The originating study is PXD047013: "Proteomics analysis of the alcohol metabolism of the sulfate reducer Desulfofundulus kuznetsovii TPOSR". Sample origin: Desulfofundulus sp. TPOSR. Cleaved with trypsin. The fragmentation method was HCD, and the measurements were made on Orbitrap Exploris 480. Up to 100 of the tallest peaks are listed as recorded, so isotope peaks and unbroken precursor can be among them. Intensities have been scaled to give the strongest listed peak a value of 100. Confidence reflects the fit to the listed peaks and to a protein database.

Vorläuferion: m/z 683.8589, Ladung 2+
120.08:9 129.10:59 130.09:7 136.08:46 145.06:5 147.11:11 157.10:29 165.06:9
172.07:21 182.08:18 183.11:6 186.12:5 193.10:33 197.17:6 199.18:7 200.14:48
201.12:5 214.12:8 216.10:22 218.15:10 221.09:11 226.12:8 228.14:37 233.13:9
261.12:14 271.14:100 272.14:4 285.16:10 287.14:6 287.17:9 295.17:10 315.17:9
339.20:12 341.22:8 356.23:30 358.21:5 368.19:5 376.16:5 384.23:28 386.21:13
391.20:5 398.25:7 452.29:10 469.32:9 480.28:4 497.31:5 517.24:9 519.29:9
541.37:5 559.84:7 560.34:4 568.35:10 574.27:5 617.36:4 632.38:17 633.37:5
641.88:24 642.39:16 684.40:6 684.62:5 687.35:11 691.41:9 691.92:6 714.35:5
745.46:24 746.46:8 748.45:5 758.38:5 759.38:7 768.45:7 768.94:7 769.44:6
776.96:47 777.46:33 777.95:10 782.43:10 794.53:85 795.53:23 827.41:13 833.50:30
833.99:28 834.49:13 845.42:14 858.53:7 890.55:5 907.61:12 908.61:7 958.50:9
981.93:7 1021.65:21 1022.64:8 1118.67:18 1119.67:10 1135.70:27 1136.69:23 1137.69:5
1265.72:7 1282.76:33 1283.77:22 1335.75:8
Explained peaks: 182.08 y1 +Y | 295.17 y2 +L | 145.06 b2 +SG | 216.10 b3 +A | 315.17 b4 +V | 386.21 b5 +A | 517.24 b6 +M | 574.27 b7 +G | 687.35 b8 +L | 845.42 b10 +SA | 958.50 b11 +I | 391.20 y3-H2O | 368.19 b5-H2O | 827.41 b10-H2O | 287.17 a4 | 136.08 imm Y
Best candidate: SGAVAMGLSAINLY
Certainty: 90%
Formula: C60H99N15O19S
Monoisotopic mass: 1365.6962 Da
Cleavages seen: 11 of 13
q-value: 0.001
Neutral mass: 1365.703 Da